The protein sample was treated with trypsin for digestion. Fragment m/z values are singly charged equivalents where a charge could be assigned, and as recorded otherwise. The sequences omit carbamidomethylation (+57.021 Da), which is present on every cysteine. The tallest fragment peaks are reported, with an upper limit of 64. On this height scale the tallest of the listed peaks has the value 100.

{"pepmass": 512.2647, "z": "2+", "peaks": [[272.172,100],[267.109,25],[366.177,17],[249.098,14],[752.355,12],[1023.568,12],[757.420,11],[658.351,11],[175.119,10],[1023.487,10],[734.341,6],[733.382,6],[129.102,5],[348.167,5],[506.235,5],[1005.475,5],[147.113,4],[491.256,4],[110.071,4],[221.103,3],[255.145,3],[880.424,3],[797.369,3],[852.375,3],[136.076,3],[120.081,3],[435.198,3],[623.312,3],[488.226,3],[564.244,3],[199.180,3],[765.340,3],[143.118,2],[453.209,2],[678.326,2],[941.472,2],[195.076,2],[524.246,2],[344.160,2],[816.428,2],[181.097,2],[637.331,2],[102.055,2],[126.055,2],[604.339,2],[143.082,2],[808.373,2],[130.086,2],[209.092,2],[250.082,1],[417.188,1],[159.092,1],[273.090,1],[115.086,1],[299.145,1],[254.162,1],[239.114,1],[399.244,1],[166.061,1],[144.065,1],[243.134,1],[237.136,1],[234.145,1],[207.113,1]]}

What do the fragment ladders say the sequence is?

Precursor m/z 512.2647, charge 2+, neutral mass 1022.515 Da.

y series, C-terminal residue first, counted from water plus a proton (19.018):
y1 175.119: +156.101 = R
y2 272.172: +97.053 = P
y ion 658.351: +386.179 = a gap that this step does not resolve
y ion 757.420: +99.069 = V
From the final y ion to the whole peptide (MH+): 266.10 = a mass that would fit E + H

b ladder, read from the N-terminal end, beginning with a proton (1.007):
b2 267.109: +266.102 = a mass that would fit E + H
b3 366.177: +99.068 = V
b4 453.209: +87.032 = S
b5 524.246: +71.037 = A
b6 637.331: +113.085 = L/I
b7 752.355: +115.024 = D
Step from the final b ion to the whole peptide (MH+ - H2O): 253.16 = a mass that would fit P + R

Putting the steps together: [266.102 Da]VSALDPR. This is not a full sequence. Read L as L or I.

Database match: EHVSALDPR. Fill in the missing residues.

266.102: EH, 266.102 by calculation
The peptide's calculated mass is 1022.515 Da.

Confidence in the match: very high, 99%
Explained peaks:
102.055 a1
110.071 imm(H)
175.119 y1
237.136 int. HV
239.114 a2
249.098 b2-H2O
254.162 y2-H2O
255.145 y2-NH3
267.109 b2
272.172 y2
348.167 b3-H2O
366.177 b3
435.198 b4-H2O
453.209 b4
506.235 b5-H2O
524.246 b5
637.331 b6
658.351 y6
734.341 b7-H2O
752.355 b7
757.420 y7